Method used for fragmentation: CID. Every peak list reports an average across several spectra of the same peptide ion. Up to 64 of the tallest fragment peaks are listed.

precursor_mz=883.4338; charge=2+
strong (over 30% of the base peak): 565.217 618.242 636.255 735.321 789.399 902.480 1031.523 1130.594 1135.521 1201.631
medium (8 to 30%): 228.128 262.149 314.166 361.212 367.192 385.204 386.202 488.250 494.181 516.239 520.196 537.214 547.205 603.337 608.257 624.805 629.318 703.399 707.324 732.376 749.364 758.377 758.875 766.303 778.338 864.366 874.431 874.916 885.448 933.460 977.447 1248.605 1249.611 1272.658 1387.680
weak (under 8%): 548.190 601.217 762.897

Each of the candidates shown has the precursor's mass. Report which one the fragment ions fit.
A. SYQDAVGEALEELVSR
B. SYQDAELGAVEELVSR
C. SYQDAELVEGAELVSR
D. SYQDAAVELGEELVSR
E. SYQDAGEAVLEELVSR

Best fit: D
The b and y ions that match come to 10 for A, 12 for B, 9 for C, 18 for D and 10 for E.

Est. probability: 99%
Interpreted peaks:
262.149: y2
361.212: y3
494.181: b4
547.205: b5-H2O
548.190: b5-NH3
565.217: b5
603.337: y5
608.257: a6
618.242: b6-H2O
636.255: b6
707.324: a7
732.376: y6
735.321: b7
749.364: y14-H2O++
758.377: y14++
758.875: y14++ iso1
789.399: y7
864.366: b8
874.916: precursor-NH3++
885.448: y8-NH3
902.480: y8
977.447: b9
1031.523: y9
1130.594: y10
1201.631: y11
1272.658: y12
1387.680: y13